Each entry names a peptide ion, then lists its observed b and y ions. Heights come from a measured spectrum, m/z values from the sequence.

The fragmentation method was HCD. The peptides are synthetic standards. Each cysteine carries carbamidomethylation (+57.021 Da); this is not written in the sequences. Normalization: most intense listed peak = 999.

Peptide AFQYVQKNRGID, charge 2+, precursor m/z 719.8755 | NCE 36
134.0448 : 15 <y1>; 219.1128 : 427 <b2>; 347.1714 : 719 <b3>; 415.7276 : 36 <y7^2>; 460.2514 : 120 <y4>
510.2347 : 175 <b4>; 546.7935 : 130 <y9^2>; 568.3040 : 38 <b9^2>; 574.2944 : 373 <y5>; 596.8147 : 46 <b10^2>
609.3031 : 40 <b5>; 610.8228 : 72 <y10^2>; 653.3568 : 12 <b11^2>; 684.3569 : 104 <y11^2>; 702.3893 : 567 <y6>
830.4479 : 924 <y7>; 929.5163 : 987 <y8>; 1092.5796 : 999 <y9>; 1192.6222 : 12 <b10>; 1220.6382 : 306 <y10>

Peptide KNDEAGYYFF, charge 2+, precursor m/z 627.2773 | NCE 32
166.0863 : 942 <y1>; 243.1452 : 45 <b2>; 313.1547 : 732 <y2>; 358.1721 : 93 <b3>; 476.2180 : 34 <y3>
487.2147 : 52 <b4>; 558.2518 : 91 <b5>; 615.2733 : 275 <b6>; 778.3366 : 999 <b7>; 896.3825 : 80 <y7>
941.4000 : 790 <b8>; 1088.4684 : 112 <b9>

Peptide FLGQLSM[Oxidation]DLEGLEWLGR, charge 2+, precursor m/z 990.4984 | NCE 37
175.1190 : 295 <y1>; 232.1404 : 553 <y2>; 261.1598 : 879 <b2>; 318.1812 : 187 <b3>; 345.2245 : 309 <y3>
446.2398 : 164 <b4>; 531.3038 : 728 <y4>; 559.3239 : 28 <b5>; 660.3464 : 365 <y5>; 773.4304 : 113 <y6>
830.4519 : 999 <y7>; 959.4945 : 520 <y8>; 1072.5786 : 766 <y9>; 1187.6055 : 411 <y10>; 1334.6409 : 46 <y11>
1421.6730 : 117 <y12>

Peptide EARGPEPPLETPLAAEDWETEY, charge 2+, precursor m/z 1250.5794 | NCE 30
182.0812 : 42 <y1>; 201.0870 : 22 <b2>; 311.1237 : 21 <y2>; 357.1881 : 101 <b3>; 412.1714 : 75 <y3>
414.2096 : 38 <b4>; 511.2623 : 66 <b5>; 541.2141 : 21 <y4>; 589.2960 : 18 <b11^2>; 637.8224 : 26 <b12^2>
640.3049 : 999 <b6>; 694.3644 : 31 <b13^2>; 727.2933 : 18 <y5>; 729.8830 : 75 <b14^2>; 737.3577 : 86 <b7>
765.4016 : 83 <b15^2>; 829.9229 : 24 <b16^2>; 887.4363 : 29 <b17^2>; 947.4945 : 140 <b9>; 980.4760 : 53 <b18^2>
1044.9973 : 55 <b19^2>; 1076.5371 : 352 <b10>; 1095.5211 : 16 <b20^2>; 1160.0424 : 11 <b21^2>; 1177.5848 : 418 <b11>
1226.5211 : 10 <y10>; 1274.6376 : 14 <b12>; 1323.5740 : 46 <y11>; 1387.7216 : 118 <b13>; 1458.7587 : 152 <b14>
1529.7958 : 90 <b15>; 1658.8384 : 65 <b16>; 1773.8654 : 102 <b17>; 1860.8538 : 27 <y16>; 1959.9447 : 13 <b18>

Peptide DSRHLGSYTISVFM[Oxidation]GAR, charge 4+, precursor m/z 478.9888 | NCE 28
175.1190 : 253 <y1>; 225.6101 : 35 <y4^2>; 299.1443 : 554 <y5^2>; 303.1775 : 557 <y3>; 348.6785 : 37 <y6^2>
377.1855 : 94 <b7^2>; 406.5352 : 39 <b11^3>; 450.2129 : 745 <y4>; 458.7172 : 262 <b8^2>; 496.2263 : 79 <b4>
509.2411 : 763 <b9^2>; 565.7831 : 222 <b10^2>; 597.2814 : 999 <y5>; 609.2991 : 615 <b11^2>; 609.3104 : 615 <b5>
666.3318 : 41 <b6>; 696.3497 : 166 <y6>; 753.3638 : 76 <b7>; 783.3818 : 250 <y7>; 916.4272 : 104 <b8>
1017.4749 : 68 <b9>

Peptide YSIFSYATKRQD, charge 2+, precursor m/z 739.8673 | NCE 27
251.1026 : 322 <b2>; 364.1867 : 200 <b3>; 418.2045 : 274 <y3>; 484.7434 : 219 <y8^2>; 546.2994 : 290 <y4>
558.2776 : 865 <y9^2>; 609.3193 : 199 <b10^2>; 614.8196 : 762 <y10^2>; 647.3471 : 421 <y5>; 658.3357 : 466 <y11^2>
673.3486 : 892 <b11^2>; 718.3842 : 705 <y6>; 881.4476 : 546 <y7>; 968.4796 : 999 <y8>; 1115.5480 : 772 <y9>

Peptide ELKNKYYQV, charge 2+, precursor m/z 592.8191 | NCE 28
118.0863 : 172 <y1>; 243.1339 : 255 <b2>; 243.1396 : 255 <b4^2>; 246.1448 : 570 <y2>; 371.2289 : 131 <b3>
409.2082 : 198 <y3>; 470.2504 : 240 <b7^2>; 471.7558 : 999 <y7^2>; 485.2718 : 132 <b4>; 528.2979 : 733 <y8^2>
534.2797 : 906 <b8^2>; 613.3668 : 178 <b5>; 700.3665 : 242 <y5>; 776.4301 : 245 <b6>; 814.4094 : 984 <y6>
939.4935 : 499 <b7>; 942.5043 : 844 <y7>; 1067.5520 : 119 <b8>

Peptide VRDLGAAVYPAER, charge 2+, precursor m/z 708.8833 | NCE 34
175.1190 : 999 <y1>; 256.1768 : 200 <b2>; 304.1616 : 50 <y2>; 342.1954 : 25 <b7^2>; 371.2037 : 348 <b3>
375.1987 : 34 <y3>; 391.7296 : 47 <b8^2>; 472.2514 : 390 <y4>; 473.2613 : 57 <b9^2>; 484.2878 : 36 <b4>
541.3093 : 38 <b5>; 612.3464 : 63 <b6>; 635.3148 : 274 <y5>; 659.3491 : 144 <y12^2>; 683.3835 : 235 <b7>
734.3832 : 213 <y6>; 782.4519 : 412 <b8>; 805.4203 : 269 <y7>; 876.4574 : 163 <y8>; 933.4789 : 470 <y9>
945.5153 : 516 <b9>; 1046.5629 : 344 <y10>; 1113.6051 : 71 <b11>; 1161.5898 : 437 <y11>; 1242.6477 : 302 <b12>

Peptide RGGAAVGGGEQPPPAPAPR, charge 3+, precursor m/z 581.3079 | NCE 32
175.1190 : 25 <y1>; 220.6344 : 28 <y4^2>; 256.6506 : 10 <b6^2>; 272.1717 : 27 <y2>; 285.1613 : 56 <b7^2>
304.6794 : 88 <y6^2>; 313.6721 : 71 <b8^2>; 342.1828 : 97 <b9^2>; 342.1884 : 97 <b4>; 343.2088 : 10 <y3>
353.2057 : 661 <y7^2>; 401.7321 : 999 <y8^2>; 406.7041 : 92 <b10^2>; 413.2256 : 110 <b5>; 440.2616 : 185 <y4>
470.7334 : 23 <b11^2>; 511.2987 : 39 <y5>; 512.2939 : 324 <b6>; 519.2598 : 52 <b12^2>; 569.3154 : 144 <b7>
608.3515 : 547 <y6>; 626.3369 : 164 <b8>; 683.3583 : 299 <b9>; 705.4042 : 672 <y7>; 784.4024 : 83 <b18^2>
802.4570 : 840 <y8>; 812.4009 : 464 <b10>; 930.5156 : 20 <y9>; 940.4595 : 782 <b11>

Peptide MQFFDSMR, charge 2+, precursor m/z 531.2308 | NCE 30
175.1190 : 38 <y1>; 260.1064 : 336 <b2>; 306.1594 : 30 <y2>; 328.1471 : 24 <y5^2>; 393.1915 : 148 <y3>
407.1747 : 56 <b3>; 465.7105 : 7 <y7^2>; 508.2184 : 117 <y4>; 655.2868 : 285 <y5>; 802.3552 : 999 <y6>
930.4138 : 117 <y7>

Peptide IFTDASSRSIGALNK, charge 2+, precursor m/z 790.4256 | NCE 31
147.1128 : 257 <y1>; 261.1557 : 999 <y2>; 261.1598 : 999 <b2>; 362.2074 : 63 <b3>; 374.2398 : 218 <y3>
445.2769 : 66 <y4>; 477.2344 : 73 <b4>; 502.2984 : 220 <y5>; 516.7935 : 28 <y10^2>; 548.2715 : 26 <b5>
552.3120 : 303 <y11^2>; 568.2908 : 53 <b11^2>; 603.8093 : 47 <b12^2>; 609.8255 : 78 <y12^2>; 615.3824 : 39 <y6>
660.3493 : 481 <y13^2>; 660.3513 : 481 <b13^2>; 702.4145 : 53 <y7>; 733.8835 : 487 <y14^2>; 858.5156 : 26 <y8>
878.4366 : 66 <b8>; 945.5476 : 90 <y9>; 965.4687 : 84 <b9>; 1032.5796 : 187 <y10>; 1078.5527 : 185 <b10>
1103.6167 : 179 <y11>; 1135.5742 : 101 <b11>; 1206.6113 : 368 <b12>; 1218.6437 : 191 <y12>; 1319.6914 : 789 <y13>
1319.6954 : 789 <b13>; 1433.7383 : 183 <b14>; 1466.7598 : 51 <y14>